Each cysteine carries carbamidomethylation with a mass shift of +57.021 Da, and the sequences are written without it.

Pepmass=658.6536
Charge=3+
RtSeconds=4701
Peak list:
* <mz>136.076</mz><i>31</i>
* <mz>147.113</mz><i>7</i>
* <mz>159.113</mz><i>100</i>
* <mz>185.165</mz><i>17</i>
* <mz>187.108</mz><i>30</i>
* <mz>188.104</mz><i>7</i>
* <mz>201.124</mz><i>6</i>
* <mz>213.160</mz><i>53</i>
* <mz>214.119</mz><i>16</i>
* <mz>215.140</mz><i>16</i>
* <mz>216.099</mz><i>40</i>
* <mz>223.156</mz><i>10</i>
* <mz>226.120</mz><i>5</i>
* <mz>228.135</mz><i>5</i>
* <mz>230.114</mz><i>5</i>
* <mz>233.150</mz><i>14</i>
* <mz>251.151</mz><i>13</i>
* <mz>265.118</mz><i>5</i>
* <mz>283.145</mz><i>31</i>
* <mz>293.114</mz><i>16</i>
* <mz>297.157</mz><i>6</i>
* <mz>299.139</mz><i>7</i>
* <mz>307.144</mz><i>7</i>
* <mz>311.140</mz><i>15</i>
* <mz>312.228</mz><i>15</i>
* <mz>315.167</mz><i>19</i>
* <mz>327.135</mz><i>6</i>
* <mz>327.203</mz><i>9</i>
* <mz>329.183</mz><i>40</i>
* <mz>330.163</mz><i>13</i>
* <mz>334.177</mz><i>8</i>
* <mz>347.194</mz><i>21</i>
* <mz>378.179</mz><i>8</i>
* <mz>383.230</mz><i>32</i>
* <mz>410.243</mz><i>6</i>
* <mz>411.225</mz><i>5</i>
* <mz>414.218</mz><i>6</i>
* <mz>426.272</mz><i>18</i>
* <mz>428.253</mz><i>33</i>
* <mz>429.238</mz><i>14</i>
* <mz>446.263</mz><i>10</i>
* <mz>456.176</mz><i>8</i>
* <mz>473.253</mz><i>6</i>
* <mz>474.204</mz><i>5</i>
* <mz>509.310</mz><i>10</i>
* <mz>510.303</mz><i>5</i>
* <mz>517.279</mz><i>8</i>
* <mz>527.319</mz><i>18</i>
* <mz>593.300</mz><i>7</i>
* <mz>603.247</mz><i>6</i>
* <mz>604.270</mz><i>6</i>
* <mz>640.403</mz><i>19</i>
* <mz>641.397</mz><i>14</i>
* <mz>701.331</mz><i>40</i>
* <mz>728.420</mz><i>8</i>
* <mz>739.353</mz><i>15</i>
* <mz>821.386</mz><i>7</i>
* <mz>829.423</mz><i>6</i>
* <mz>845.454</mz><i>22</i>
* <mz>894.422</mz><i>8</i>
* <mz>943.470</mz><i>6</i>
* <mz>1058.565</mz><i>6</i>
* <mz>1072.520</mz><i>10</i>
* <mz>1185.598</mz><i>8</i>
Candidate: SVFYYEIENKPPEACK (99%)
Formula: C90H132N20O28S | Mass error: +7.5 ppm | Bond coverage: 12 of 15 | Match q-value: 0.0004 | Protein's organism: Nematostella vectensis | Neutral mass: 1972.939 Da | Cleavage: one end was not made by the enzyme
Marked peaks:
147.113: y1
307.144: y2
378.179: y3
604.270: y5
701.331: y6
829.423: y7
943.470: y8
1072.520: y9
1185.598: y10
593.300: y10^2+
739.353: y12^2+
894.422: y14^2+
187.108: b2
334.177: b3
159.113: a2
456.176: int YYE
474.204: int FYY
603.247: int FYYE
136.076: imm(Y)

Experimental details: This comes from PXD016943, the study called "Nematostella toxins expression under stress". Species: Nematostella vectensis. Conditions of this sample: material: whole polyps (3 females pooled); strain: North Carolina population; treatment: control (20 °C, normal conditions). The enzyme used for digestion was trypsin. The measurements used Q Exactive as the mass spectrometer and HCD for fragmentation.